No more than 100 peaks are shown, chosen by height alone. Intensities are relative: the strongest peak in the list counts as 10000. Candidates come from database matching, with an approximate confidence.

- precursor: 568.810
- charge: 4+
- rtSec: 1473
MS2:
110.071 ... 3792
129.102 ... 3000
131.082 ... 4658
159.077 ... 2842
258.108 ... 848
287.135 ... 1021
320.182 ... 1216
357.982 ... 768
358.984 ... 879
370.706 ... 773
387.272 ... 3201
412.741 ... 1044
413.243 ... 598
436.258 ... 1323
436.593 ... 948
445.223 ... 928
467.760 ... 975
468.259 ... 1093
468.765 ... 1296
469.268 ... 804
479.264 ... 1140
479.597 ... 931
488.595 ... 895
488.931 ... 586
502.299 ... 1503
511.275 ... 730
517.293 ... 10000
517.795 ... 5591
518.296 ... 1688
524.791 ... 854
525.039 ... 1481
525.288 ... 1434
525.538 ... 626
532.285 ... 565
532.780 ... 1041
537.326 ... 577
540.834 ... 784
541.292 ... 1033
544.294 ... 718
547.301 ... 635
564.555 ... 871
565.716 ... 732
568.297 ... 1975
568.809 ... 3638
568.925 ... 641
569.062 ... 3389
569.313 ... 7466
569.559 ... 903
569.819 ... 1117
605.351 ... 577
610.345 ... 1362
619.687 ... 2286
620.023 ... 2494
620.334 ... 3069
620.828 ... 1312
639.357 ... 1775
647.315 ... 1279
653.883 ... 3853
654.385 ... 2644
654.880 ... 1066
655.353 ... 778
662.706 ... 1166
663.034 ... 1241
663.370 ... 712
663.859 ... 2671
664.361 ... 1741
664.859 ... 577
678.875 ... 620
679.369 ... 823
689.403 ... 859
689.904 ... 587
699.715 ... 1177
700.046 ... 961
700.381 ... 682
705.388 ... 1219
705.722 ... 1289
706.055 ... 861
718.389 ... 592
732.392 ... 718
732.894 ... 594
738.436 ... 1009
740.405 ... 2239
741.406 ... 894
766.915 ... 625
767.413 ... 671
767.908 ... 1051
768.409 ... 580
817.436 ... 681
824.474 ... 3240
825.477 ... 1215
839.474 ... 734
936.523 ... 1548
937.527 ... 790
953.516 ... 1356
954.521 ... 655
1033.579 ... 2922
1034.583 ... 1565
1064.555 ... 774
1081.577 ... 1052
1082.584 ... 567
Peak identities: 387.272 y3, 502.299 y4, 639.357 y5, 320.182 y5++, 740.405 y6, 370.706 y6++, 839.474 y7, 936.523 y8, 468.765 y8++, 1033.579 y9, 517.293 y9++, 619.687 y16+++, 662.706 y17+++, 705.388 y18+++, 159.077 b2, 287.135 b3, 766.915 b14++, 817.436 b15++, 131.082 a2, 564.555 precursor-NH3++++, 568.809 precursor++++, 258.108 internal-QE, 532.285 internal-PPVTH, 647.315 internal-PPVTHD, 110.071 immonium H, 469.268 y8++ isotope, 517.795 y9++ isotope, 518.296 y9++ 2nd isotope, 569.062 precursor++++ isotope, 569.313 precursor++++ 2nd isotope, 569.559 precursor++++ 3rd isotope, 620.023 y16+++ isotope, 705.722 y18+++ isotope, 706.055 y18+++ 2nd isotope, 741.406 y6 isotope, 767.413 b14++ isotope, 767.908 b14++ 2nd isotope, 768.409 b14++ 3rd isotope, 937.527 y8 isotope, 1034.583 y9 isotope
Peptide call: SAQEPARKKQDPPVTHDLRV
ID confidence: firm, 99%
PTMs: none; Bond coverage: 10 of 19; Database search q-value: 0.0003

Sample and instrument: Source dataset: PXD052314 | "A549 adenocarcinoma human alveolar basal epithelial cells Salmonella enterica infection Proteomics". Species listed for the study: Escherichia coli and Homo sapiens. Conditions of this sample: strain: A549; material: cells. Data were acquired on peptides that had not been treated with a protease. The measurements used Orbitrap Exploris 480 as the mass spectrometer and HCD for fragmentation.